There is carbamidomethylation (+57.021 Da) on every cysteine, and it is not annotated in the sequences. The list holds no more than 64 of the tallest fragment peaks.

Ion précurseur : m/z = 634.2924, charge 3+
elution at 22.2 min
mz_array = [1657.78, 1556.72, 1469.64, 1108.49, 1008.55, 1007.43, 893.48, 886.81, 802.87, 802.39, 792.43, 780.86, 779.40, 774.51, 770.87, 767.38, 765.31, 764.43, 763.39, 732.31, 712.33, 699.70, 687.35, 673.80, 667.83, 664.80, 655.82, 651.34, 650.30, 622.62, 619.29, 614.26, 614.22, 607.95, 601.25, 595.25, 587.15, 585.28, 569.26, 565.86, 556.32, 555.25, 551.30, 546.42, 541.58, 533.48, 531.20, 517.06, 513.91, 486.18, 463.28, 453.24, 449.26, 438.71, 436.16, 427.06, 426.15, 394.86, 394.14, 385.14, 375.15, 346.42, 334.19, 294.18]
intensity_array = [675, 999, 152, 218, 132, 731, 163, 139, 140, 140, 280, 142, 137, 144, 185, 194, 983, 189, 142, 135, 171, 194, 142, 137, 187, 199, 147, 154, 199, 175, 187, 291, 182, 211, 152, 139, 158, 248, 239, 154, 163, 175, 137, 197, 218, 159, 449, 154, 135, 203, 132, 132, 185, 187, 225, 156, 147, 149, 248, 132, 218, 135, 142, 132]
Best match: DQTPITHTLEPHHCSQ (99%)
PTMs: only the fixed ones; Molecular formula: C79H121N25O28S; Theoretical neutral mass: 1899.8534 Da; Precursor error: +1.1 ppm; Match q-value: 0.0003; Order not fixed by the main ion series: D1-Q2, P4-I5, T6-H7, L9-E10, P11-H12, C14-Q16
Labelled peaks: 394.14 = y3, 531.20 = y4, 765.31 = y6, 1007.43 = y8, 1108.49 = y9, 673.80 = y11++, 1556.72 = y13, 1657.78 = y14, 614.26 = y10-H2O++, 664.80 = y11-H2O++, 438.71 = b8-H2O++, 453.24 = internal-ITHT

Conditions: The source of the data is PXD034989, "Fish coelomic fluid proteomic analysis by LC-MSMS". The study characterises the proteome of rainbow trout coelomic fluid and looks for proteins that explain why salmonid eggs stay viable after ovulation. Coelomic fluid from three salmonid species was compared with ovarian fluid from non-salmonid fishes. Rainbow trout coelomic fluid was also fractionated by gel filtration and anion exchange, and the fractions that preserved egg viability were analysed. Proteins were cut into peptides with trypsin. Acquired on timsTOF Pro.